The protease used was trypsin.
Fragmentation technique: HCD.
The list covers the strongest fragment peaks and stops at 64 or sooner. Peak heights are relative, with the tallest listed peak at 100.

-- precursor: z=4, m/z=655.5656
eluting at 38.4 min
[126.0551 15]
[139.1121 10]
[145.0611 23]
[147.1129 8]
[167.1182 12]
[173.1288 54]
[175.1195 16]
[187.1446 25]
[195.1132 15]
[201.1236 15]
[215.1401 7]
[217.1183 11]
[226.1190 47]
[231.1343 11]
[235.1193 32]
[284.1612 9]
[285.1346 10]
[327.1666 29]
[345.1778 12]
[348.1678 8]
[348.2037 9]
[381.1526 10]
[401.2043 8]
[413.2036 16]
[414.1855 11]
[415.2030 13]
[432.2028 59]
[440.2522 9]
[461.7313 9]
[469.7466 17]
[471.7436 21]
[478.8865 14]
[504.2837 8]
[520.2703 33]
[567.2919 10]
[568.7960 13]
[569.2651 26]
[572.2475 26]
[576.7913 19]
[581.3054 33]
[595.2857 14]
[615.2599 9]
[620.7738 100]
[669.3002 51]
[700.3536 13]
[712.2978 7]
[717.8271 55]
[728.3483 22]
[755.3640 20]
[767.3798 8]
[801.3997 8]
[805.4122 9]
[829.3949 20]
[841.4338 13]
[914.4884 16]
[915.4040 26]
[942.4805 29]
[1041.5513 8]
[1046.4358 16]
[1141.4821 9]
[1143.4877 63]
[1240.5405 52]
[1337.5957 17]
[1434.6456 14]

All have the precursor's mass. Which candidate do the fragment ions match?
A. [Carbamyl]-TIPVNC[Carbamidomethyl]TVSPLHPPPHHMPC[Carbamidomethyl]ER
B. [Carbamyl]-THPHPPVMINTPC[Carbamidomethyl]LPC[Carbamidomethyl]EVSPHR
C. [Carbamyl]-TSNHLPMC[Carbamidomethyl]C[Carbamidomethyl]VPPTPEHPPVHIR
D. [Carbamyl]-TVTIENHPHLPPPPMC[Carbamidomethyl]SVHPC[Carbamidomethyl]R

Candidate D. b and y ions matched in the spectrum: 4 for A, 2 for B, 2 for C and 18 for D.

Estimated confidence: high
Marked peaks: {"y1": 175.12, "y3": 432.20, "y4": 569.27, "y4²⁺": 285.13, "y6": 755.36, "y8": 1046.44, "y9": 1143.49, "y9²⁺": 572.25, "y10": 1240.54, "y10²⁺": 620.77, "y10³⁺": 414.19, "y11": 1337.60, "y11²⁺": 669.30, "y12": 1434.65, "y12²⁺": 717.83, "y12³⁺": 478.89, "b1": 145.06, "b3": 345.18, "b2-H2O": 226.12, "b3-H2O": 327.17, "b4-H2O": 440.25, "int(PP-CO)": 167.12, "int(VT-CO)": 173.13, "int(TI-CO)": 187.14, "int(PP)": 195.11, "int(VT)": 201.12, "int(TI)": 215.14, "int(HP)": 235.12, "int(PHL)": 348.20, "int(ENH)": 381.15}